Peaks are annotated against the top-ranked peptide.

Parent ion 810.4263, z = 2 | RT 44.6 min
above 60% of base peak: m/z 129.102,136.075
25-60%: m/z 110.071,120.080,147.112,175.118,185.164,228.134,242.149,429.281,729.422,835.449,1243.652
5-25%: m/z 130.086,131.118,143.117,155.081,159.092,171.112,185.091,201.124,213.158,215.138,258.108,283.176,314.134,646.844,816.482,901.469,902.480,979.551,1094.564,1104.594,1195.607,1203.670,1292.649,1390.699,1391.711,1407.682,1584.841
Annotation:
y1-H2O: 129.102
y1-NH3: 130.086
imm(Y): 136.075
y1: 147.112
a2: 185.164
b2: 213.158
int(DPT): 314.134
y12^2: 646.844
y8: 816.482
y9: 979.551
y10: 1094.564
y11: 1195.607
y12: 1292.649
y13-NH3: 1390.699
y13-NH3+i: 1391.711
y13: 1407.682
Proposed sequence: IVDPTDYASVVAEIK (confidence 0.99)
Chemical formula: C73H118N16O25 | Monoisotopic mass: 1618.8454 Da | Neutral mass: 1618.838 Da | Specificity: one end was not made by the enzyme | Order taken from the database: I1-V2, A8-I14

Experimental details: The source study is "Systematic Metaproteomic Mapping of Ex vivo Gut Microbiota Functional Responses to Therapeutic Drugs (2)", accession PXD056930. Sample conditions: organism: human gut metagenome; material: feces (ex vivo cultured gut microbiota). The digest was prepared with trypsin. MS instrument: Orbitrap Exploris 480 | fragmentation: HCD.